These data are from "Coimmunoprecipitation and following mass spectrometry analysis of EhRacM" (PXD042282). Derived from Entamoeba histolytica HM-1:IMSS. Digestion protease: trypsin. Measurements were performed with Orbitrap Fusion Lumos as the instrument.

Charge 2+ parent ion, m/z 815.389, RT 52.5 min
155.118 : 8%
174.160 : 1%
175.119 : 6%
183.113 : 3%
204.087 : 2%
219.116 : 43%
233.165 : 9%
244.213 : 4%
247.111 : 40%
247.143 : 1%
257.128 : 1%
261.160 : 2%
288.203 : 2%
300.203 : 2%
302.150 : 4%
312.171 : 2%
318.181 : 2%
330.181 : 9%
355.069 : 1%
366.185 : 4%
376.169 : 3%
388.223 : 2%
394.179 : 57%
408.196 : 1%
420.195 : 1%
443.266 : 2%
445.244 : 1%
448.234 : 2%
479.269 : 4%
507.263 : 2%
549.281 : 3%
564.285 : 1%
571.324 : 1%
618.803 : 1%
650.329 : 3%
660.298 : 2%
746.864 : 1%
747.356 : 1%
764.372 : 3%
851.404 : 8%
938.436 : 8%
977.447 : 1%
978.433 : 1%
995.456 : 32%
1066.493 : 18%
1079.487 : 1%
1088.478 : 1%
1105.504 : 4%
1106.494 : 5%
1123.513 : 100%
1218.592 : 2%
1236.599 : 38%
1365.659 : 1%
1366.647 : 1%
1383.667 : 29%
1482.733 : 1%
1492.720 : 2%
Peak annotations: 1123.513 = y11, 394.179 = b3, 219.116 = a2, 247.111 = b2, 1236.599 = y12, 995.456 = y9, 1383.667 = y13, 1066.493 = y10, 330.181 = b3-CH4SO, 233.165 = int FI-CO, 938.436 = y8, 851.404 = y7, 175.119 = y1, 1106.494 = y11-NH3, 479.269 = a4, 1105.504 = y11-H2O, 366.185 = a3, 764.372 = y6, 183.113 = b2-CH4SO, 376.169 = b3-H2O, 650.329 = y5, 549.281 = y4, 507.263 = b4, 448.234 = y3, 318.181 = int FIG, 443.266 = b4-CH4SO, 261.160 = int FI, 288.203 = y2, 1218.592 = y12-H2O, 978.433 = y9-NH3, 1366.647 = y13-NH3, 1365.659 = y13-H2O, 977.447 = y9-H2O, 564.285 = b5, 247.143 = int VF, 1482.733 = y14, 571.324 = b6-CH4SO, 618.803 = y12++
Candidate: M(+15.99)VFIGAGSSNTTC(+57.02)LR
Posterior probability: 99%
Mods: oxidation on M1 and carbamidomethylation on C13 | Elemental formula: C67H112N20O23S2 | Monoisotopic mass: 1628.7651 Da | Share of listed intensity explained: 92% | Bond coverage: 14 of 14 | Measured neutral mass: 1628.763 Da | Residues the ladder does not order: none